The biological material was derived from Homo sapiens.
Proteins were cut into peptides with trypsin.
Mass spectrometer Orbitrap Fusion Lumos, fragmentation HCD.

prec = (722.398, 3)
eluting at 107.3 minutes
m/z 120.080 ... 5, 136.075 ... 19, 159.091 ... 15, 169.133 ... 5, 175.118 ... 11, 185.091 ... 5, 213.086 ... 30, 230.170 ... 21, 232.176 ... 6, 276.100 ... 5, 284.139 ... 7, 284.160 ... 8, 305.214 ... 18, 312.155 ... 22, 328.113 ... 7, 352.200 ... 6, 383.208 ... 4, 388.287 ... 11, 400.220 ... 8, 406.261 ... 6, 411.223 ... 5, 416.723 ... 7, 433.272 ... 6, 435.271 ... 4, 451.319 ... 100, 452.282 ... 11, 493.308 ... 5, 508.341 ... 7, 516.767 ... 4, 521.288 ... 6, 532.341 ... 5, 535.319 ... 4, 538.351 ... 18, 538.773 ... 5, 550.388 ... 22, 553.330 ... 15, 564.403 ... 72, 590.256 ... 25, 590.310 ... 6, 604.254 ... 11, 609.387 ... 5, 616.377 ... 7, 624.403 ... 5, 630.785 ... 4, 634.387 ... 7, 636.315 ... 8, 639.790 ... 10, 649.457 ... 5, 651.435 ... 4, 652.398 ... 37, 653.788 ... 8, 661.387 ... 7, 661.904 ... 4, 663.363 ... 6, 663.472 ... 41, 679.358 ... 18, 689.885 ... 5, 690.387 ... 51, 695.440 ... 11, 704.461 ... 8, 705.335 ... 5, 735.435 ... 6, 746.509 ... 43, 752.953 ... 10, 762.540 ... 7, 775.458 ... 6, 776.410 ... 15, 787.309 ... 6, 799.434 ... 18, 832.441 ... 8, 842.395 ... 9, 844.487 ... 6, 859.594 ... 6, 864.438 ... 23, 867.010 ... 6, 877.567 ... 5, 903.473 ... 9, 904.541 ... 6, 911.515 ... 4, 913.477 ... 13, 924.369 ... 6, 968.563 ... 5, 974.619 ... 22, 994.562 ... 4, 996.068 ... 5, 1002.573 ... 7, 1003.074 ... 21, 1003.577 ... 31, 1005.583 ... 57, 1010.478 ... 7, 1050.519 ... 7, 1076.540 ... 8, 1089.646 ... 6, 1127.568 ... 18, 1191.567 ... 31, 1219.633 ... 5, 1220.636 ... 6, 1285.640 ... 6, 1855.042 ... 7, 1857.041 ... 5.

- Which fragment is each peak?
  451.319 [y1]; 564.403 [y2]; 663.472 [y3]; 762.540 [y4]; 877.567 [y5]; 974.619 [y6]; 1089.646 [y7]; 452.282 [b1]; 553.330 [b2]; 652.398 [b3]; 799.434 [b4]; 913.477 [b5]; 1076.540 [b6]; 1191.567 [b7]; 535.319 [b2-H2O]; 634.387 [b3-H2O]; 735.435 [b4-CH4SO]; 1127.568 [b7-CH4SO]; 624.403 [a3]; 312.155 [internal-PDV]; 328.113 [internal-DPD]; 411.223 [internal-PDVV]; 120.080 [immonium F]; 136.075 [immonium Y]; 305.214 [whole tag]

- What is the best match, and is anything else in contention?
  [TMTpro]-FTVM[Oxidation]NYDPDVVLK[TMTpro]
Confidence: 0.99

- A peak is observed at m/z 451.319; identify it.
  m/z 451.319, ion y1, the last residue (K), charge 1+.

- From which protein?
  Tubulin--tyrosine ligase-like protein 12 (TTLL12, Q14166), residues 512 to 524.

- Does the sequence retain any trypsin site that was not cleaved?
  None present.

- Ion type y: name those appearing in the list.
  y1, y2, y3, y4, y5, y6 and y7.